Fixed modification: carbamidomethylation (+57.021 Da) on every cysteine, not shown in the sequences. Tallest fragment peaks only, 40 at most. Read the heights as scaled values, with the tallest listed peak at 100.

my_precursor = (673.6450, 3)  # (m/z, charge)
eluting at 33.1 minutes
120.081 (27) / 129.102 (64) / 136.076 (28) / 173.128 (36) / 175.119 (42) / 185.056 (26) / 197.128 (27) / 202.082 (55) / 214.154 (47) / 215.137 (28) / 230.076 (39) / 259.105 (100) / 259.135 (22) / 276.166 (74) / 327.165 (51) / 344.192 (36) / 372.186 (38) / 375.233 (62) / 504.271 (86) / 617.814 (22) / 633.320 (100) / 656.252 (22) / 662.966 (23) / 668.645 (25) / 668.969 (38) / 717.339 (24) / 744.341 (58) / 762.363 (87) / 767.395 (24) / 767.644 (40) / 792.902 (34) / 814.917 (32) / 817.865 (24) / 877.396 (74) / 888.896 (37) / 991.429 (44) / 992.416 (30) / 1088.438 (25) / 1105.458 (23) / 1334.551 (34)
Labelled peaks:
* 175.119 = y1 +R
* 276.166 = y2 +T
* 375.233 = y3 +V
* 504.271 = y4 +E
* 633.320 = y5 +E
* 762.363 = y6 +E
* 877.396 = y7 +D
* 991.429 = y8 +N
* 1105.458 = y9 +N
* 1334.551 = y11 +ND
* 202.082 = b2 +SN
* 259.105 = b3 +G
* 372.186 = b4 +L
* 259.135 = y2-NH3
* 744.341 = y6-H2O
* 1088.438 = y9-NH3
* 185.056 = b2-NH3
* 344.192 = a4
* 197.128 = internal LT-H2O
* 215.137 = internal LT
* 230.076 = internal ND
Peptide call: SNGLLTVNDNNDEEEVTR
Probability: 0.99
Modifications: none
Chemical formula: C80H131N25O36
Monoisotopic mass: 2017.9189 Da
Matched intensity: 63%
Cleavages seen: 13 of 17
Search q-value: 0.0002
Protein's organism: Caenorhabditis elegans
Measured neutral mass: 2017.913 Da

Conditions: This sample is of Caenorhabditis elegans origin. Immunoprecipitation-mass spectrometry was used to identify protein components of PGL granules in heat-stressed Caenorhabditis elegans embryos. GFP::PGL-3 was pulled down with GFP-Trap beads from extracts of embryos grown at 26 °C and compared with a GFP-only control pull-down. Recorded for this sample: material: embryos; treatment: heat stress (26 °C); extract: GFP-Trap immunoprecipitation. Protease: trypsin. Fragmentation by HCD; spectra measured on Orbitrap Exploris 480.